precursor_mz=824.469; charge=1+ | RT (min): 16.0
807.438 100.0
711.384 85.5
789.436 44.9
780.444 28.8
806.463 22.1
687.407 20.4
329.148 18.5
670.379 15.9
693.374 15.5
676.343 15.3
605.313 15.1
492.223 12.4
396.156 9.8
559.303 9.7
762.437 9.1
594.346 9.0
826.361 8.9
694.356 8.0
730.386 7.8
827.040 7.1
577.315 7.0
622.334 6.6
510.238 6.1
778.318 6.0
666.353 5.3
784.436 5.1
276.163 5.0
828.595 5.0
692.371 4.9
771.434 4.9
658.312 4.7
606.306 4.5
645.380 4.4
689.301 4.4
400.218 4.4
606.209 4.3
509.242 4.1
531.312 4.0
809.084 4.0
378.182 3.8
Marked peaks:
531.312  y6
687.407  y7 +R
509.242  b5
622.334  b6 +I
693.374  b7 +A
670.379  y7-17
492.223  b5-17
605.313  b6-17
676.343  b7-17
594.346  a6
806.463  prec-18
807.438  prec-17
606.306  b6-17 M+1
Best hit: HRGTGIAL, probability 0.80; or HRLGGTAL, probability 0.10; or HRQSILA, probability 0.05
More than one peptide fits the precursor and some of the fragments.
Neutral mass: 823.462 Da

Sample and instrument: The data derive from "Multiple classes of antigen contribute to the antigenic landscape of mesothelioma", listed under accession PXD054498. The biological material was derived from Homo sapiens. Sample details: material: pleural effusion cells; clinical group: epithelioid malignant pleural mesothelioma; extract: HLA class I peptides (W6/32 immunoprecipitation). The peptides were not produced by a protease digestion step. Data acquired on Bruker Daltonics timsTOF series.